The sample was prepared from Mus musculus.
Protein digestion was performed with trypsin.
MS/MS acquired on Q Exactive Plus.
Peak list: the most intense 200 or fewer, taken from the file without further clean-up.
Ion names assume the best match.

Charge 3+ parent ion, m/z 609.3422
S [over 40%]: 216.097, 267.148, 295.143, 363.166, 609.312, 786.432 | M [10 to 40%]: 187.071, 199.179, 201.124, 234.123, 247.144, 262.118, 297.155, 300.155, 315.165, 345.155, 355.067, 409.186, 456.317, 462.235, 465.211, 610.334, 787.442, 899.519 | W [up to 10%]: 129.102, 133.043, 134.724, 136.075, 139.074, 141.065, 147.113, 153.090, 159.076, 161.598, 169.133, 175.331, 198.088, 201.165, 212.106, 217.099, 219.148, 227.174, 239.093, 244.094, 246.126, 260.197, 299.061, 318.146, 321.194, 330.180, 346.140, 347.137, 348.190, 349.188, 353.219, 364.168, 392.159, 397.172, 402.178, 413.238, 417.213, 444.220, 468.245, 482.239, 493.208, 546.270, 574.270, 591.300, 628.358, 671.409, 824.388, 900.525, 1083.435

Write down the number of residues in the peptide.
Length: 16 residues.

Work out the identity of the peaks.
147.11: y1+, 260.20: y2+, 456.32: y4+, 671.41: y6+, 786.43: y7+, 899.52: y8+, 187.07: b2+, 300.16: b3+, 413.24: b4+, 129.10: y1-H2O+, 159.08: a2+, 402.18: internal LQC[Carbamidomethyl], 133.04: imm. C(cam), 787.44: y7+ 13C, 900.53: y8+ 13C

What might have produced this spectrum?
  GEILLQC[Carbamidomethyl]LLDNTPVLK [very strong]

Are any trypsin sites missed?
No.

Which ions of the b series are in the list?
b2, b3 and b4.